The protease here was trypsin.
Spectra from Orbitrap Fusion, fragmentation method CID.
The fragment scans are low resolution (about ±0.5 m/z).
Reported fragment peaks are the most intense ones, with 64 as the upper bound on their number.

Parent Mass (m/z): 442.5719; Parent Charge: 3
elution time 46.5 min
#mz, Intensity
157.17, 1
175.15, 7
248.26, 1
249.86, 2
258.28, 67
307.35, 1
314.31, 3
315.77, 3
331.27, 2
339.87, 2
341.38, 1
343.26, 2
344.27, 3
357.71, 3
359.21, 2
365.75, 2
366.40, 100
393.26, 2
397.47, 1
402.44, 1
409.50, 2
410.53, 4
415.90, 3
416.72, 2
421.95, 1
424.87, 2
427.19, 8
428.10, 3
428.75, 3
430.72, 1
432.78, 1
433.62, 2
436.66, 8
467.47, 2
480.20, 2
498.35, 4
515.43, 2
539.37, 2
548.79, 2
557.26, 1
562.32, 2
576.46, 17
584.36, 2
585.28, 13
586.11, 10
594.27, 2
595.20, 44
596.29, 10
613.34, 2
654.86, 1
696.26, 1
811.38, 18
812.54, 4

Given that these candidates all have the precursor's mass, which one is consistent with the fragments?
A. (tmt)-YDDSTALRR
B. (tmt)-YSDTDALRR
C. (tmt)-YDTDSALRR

Option B.

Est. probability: 99%
What each peak is: {"y1": 175.15, "y4++": 258.28, "y5++": 315.77, "b4-H2O++": 339.87, "y6++": 366.40, "y3-NH3": 427.19, "parent-H2O+++": 436.66, "b8++": 576.46, "b3": 595.20, "b3 iso1": 596.29, "y5-NH3": 613.34, "b5": 811.38, "b5 iso1": 812.54}